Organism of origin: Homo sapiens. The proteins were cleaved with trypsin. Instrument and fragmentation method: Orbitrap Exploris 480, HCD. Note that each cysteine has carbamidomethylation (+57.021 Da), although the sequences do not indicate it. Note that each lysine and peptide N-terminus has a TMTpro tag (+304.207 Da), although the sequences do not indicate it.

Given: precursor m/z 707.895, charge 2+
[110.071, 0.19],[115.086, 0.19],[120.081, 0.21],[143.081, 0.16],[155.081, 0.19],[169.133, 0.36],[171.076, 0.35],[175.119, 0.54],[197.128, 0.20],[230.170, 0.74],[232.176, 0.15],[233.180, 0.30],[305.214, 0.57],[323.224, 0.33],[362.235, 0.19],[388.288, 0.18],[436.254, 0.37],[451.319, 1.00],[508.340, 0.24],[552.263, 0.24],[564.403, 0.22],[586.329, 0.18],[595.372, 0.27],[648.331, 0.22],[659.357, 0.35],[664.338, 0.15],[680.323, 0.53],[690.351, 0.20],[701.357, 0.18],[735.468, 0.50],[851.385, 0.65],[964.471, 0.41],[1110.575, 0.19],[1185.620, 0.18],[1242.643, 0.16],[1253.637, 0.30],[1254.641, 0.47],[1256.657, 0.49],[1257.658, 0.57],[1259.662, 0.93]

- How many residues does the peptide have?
  7 residues in total.

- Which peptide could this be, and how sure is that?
  MEDGNIK
Est. probability: 0.95

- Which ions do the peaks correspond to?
  451.319 y(1)+ | 851.385 b(5)+ | 305.214 whole tag | 680.323 b(3)+ | 735.468 y(4)+ | 964.471 b(6)+ | 436.254 b(1)+ | 564.403 y(2)+

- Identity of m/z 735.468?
  The signal at m/z 735.468 is annotated y(4)+: the last 4 residues (GNIK), charge 1+.